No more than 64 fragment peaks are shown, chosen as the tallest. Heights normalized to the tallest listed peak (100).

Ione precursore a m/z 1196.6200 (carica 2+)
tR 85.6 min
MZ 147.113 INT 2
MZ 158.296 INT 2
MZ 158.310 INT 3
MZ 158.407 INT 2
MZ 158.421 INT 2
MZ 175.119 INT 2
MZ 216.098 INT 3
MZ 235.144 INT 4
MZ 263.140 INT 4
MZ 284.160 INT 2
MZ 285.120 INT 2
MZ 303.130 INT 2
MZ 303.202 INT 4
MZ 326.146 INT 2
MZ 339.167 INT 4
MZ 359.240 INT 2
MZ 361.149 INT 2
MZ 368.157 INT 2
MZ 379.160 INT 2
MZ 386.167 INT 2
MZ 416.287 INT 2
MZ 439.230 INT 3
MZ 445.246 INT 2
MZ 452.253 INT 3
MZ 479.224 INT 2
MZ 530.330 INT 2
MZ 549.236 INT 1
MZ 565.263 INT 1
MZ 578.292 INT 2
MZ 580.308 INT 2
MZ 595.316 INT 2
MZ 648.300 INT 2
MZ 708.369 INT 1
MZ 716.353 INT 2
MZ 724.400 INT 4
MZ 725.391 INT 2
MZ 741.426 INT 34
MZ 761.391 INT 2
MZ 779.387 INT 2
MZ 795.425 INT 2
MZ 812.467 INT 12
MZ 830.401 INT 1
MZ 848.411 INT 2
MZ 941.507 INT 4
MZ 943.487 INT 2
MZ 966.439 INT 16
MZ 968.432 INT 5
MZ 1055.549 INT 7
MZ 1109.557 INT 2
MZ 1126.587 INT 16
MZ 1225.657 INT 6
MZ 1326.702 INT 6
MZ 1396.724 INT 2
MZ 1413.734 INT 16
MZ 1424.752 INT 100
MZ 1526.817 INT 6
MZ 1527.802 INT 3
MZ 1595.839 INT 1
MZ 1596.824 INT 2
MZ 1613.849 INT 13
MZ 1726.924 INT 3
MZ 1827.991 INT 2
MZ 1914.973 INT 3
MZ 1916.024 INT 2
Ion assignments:
* 741.426 = y7
* 1126.587 = y11
* 1413.734 = y14
* 1613.849 = y16
* 812.467 = y8
* 1055.549 = y10
* 1326.702 = y13
* 1225.657 = y12
* 1526.817 = y15
* 724.400 = y7-NH3
* 235.144 = a2
* 941.507 = y9
* 303.202 = y3
* 263.140 = b2
* 216.098 = int(SQ)
* 1726.924 = y17
* 439.230 = int(PNNL)
* 326.146 = int(PNN)
* 595.316 = int(PNNLGV)
* 761.391 = b7-H2O
* 416.287 = y4
* 1109.557 = y11-NH3
* 530.330 = y5
* 379.160 = int(YSQ)
* 848.411 = b8-H2O
* 1596.824 = y16-NH3
* 648.300 = b6-H2O
* 386.167 = int(ANEA)
* 1827.991 = y18
* 147.113 = y1
* 779.387 = b7
* 285.120 = int(SQS-H2O)
* 303.130 = int(SQS)
* 361.149 = int(YSQ-H2O)
* 565.263 = b5
* 1595.839 = y16-H2O
Proposed sequence: VYSQSTLSLSTVANEAPNNLGVK
Match confidence: confident, 99%
Close rivals: none
Modified residues: none | Elemental formula: C103H170N28O37 | Precursor mass error: -1.1 ppm | Bond coverage: 17 of 22 | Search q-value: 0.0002 | Source protein: Calmodulin regulated spectrin-associated protein family, member 3 (Camsap3, A0A8I6AHT4) | Location: 1076-1098 | Precursor neutral mass: 2391.225 Da

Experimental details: The sample material stems from Rattus norvegicus. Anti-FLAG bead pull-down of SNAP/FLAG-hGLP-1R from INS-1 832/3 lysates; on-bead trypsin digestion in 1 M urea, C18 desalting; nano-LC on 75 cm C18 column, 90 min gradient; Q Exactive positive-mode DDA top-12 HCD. Proteolytic enzyme: trypsin. The mass spectrometer used was Q Exactive, with HCD as the fragmentation method.